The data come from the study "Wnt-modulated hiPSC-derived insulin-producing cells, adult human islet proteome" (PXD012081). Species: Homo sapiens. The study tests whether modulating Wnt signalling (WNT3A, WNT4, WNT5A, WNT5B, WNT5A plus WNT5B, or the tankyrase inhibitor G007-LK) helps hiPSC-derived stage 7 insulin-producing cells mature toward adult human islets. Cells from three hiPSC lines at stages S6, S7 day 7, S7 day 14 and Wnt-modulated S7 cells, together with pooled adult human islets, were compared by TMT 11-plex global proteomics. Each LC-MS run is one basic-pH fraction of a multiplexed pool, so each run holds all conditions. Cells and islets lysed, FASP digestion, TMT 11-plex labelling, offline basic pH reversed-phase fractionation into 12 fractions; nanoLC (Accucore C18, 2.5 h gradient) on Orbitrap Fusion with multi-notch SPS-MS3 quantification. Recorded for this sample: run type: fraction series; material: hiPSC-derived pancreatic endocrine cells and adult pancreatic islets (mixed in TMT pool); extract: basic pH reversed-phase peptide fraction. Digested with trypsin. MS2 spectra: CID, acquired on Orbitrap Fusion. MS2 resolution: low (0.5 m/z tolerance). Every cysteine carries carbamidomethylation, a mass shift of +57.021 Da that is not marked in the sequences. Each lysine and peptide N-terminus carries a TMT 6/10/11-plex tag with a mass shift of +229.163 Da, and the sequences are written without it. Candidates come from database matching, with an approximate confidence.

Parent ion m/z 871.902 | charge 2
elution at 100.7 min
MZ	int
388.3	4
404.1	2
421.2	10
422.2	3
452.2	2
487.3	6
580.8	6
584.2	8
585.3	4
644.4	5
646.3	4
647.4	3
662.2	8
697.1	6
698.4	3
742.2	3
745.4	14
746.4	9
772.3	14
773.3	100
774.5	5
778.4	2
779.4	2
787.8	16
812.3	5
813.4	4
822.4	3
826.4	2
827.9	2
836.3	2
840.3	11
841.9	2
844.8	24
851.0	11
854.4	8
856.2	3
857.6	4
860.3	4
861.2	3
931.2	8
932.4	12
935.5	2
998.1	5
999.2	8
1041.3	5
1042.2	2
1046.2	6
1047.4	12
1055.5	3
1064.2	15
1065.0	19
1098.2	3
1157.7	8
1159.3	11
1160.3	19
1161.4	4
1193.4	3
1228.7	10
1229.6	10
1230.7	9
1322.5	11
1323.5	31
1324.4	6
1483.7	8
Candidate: ETWVDADLYCQN
Confidence: likely, 80%
Close rivals: something unlisted, unlikely, 20%
Observed mass: 1741.789 Da
What each peak is: y3 (421.2) | y4 (584.2) | y5 (697.1) | y6 (812.3) | y8 (998.1) | b3 (646.3) | b4 (745.4) | b5 (860.3) | b6 (931.2) | b7 (1046.2) | b8 (1159.3) | b9 (1322.5) | y3 13C (422.2)